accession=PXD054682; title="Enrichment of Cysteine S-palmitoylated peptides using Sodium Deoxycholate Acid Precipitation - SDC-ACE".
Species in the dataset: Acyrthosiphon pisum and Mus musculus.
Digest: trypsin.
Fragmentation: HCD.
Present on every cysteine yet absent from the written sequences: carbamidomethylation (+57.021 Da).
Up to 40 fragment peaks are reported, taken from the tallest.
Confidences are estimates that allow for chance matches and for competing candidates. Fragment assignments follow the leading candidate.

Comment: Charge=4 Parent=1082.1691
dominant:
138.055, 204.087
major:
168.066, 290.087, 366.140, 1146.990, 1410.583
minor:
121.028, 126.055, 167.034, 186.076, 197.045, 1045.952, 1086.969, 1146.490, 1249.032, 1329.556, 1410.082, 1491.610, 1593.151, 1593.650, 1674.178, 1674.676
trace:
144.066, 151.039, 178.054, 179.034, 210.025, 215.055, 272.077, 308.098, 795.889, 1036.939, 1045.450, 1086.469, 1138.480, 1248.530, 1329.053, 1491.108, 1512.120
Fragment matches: nothing assigned
Sequence: unidentified